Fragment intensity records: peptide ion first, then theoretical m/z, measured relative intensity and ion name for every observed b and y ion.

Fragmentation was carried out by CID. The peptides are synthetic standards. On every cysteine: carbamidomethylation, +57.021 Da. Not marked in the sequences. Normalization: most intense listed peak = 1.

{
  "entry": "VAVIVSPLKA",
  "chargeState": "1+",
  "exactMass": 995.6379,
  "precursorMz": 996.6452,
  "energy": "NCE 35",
  "peakList": [[428.287,1.00,"y4+"],[515.319,0.62,"y5+"],[614.387,0.33,"y6+"],[727.471,0.25,"y7+"],[666.419,0.20,"b7+"],[383.265,0.19,"b4+"],[907.598,0.17,"b9+"],[826.540,0.13,"y8+"],[779.503,0.11,"b8+"],[569.366,0.10,"b6+"],[482.334,0.09,"b5+"],[897.577,0.03,"y9+"],[331.234,0.01,"y3+"]]
}

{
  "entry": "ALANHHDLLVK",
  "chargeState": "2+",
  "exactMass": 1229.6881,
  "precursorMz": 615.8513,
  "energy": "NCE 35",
  "peakList": [[1084.590,1.00,"b10+"],[523.791,0.75,"y9++"],[493.264,0.72,"b9++"],[587.376,0.66,"y5+"],[472.349,0.53,"y4+"],[759.353,0.50,"b7+"],[542.799,0.47,"b10++"],[724.435,0.47,"y6+"],[985.521,0.47,"b9+"],[507.267,0.38,"b5+"],[580.333,0.34,"y10++"],[488.272,0.31,"y8++"],[861.494,0.28,"y7+"],[436.722,0.22,"b8++"],[872.437,0.22,"b8+"],[246.181,0.19,"y2+"],[431.251,0.16,"y7++"],[359.265,0.12,"y3+"],[644.326,0.12,"b6+"],[1046.574,0.12,"y9+"],[975.537,0.09,"y8+"],[380.180,0.06,"b7++"],[185.128,0.03,"b2+"],[256.166,0.03,"b3+"],[370.208,0.03,"b4+"]]
}

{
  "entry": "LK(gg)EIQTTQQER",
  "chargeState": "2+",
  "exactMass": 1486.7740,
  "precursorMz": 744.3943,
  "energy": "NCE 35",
  "peakList": [[1132.559,1.00,"y9+"],[890.433,0.79,"y7+"],[762.374,0.68,"y6+"],[1003.517,0.64,"y8+"],[726.414,0.50,"b5+"],[485.272,0.42,"b3+"],[687.852,0.37,"y10++"],[598.356,0.35,"b4+"],[661.326,0.35,"y5+"],[356.229,0.21,"b2+"],[560.279,0.20,"y4+"],[432.220,0.18,"y3+"],[827.462,0.13,"b6+"],[928.510,0.11,"b7+"],[1056.568,0.11,"b8+"],[1313.670,0.10,"b10+"],[304.162,0.07,"y2+"],[1184.627,0.06,"b9+"],[381.691,0.04,"y6++"],[414.235,0.01,"b6++"]]
}

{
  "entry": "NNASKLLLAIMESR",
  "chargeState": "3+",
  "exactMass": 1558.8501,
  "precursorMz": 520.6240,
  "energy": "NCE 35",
  "peakList": [[463.277,1.00,"b9++"],[635.318,0.91,"y5+"],[391.194,0.81,"y3+"],[262.151,0.67,"y2+"],[427.758,0.51,"b8++"],[706.355,0.45,"y6+"],[925.547,0.42,"b9+"],[741.425,0.41,"b7+"],[723.411,0.40,"y13++"],[585.339,0.36,"b11++"],[318.163,0.34,"y5++"],[410.223,0.24,"y7++"],[649.860,0.24,"b12++"],[353.681,0.20,"y6++"],[666.389,0.20,"y12++"],[854.509,0.20,"b8+"],[628.341,0.18,"b6+"],[466.765,0.14,"y8++"],[261.621,0.13,"y4++"],[693.376,0.13,"b13++"],[175.119,0.10,"y1+"],[371.216,0.08,"b7++"],[1038.631,0.08,"b10+"],[630.871,0.07,"y11++"],[819.439,0.06,"y7+"],[587.355,0.05,"y10++"],[229.093,0.04,"b2+"],[387.162,0.04,"b4+"],[258.132,0.03,"b5++"],[300.130,0.03,"b3+"],[314.674,0.03,"b6++"],[515.257,0.02,"b5+"],[522.234,0.01,"y4+"]]
}

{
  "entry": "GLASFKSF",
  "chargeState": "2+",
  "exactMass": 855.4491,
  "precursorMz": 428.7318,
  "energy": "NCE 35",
  "peakList": [[686.351,1.00,"y6+"],[615.314,0.53,"y5+"],[171.113,0.38,"b2+"],[528.282,0.25,"y4+"],[242.150,0.22,"b3+"],[343.679,0.16,"y6++"],[329.182,0.12,"b4+"],[400.221,0.12,"y7++"],[691.377,0.12,"b7+"],[253.118,0.09,"y2+"],[381.213,0.09,"y3+"],[166.086,0.06,"y1+"],[476.250,0.06,"b5+"],[604.345,0.06,"b6+"]]
}

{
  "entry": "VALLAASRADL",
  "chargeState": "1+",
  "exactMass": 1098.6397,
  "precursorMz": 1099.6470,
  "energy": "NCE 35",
  "peakList": [[968.552,1.00,"b10+"],[782.488,0.11,"b8+"],[853.525,0.05,"b9+"],[468.318,0.02,"b5+"],[539.355,0.02,"b6+"],[561.299,0.01,"y5+"],[632.336,0.01,"y6+"],[703.373,0.01,"y7+"],[929.541,0.01,"y9+"]]
}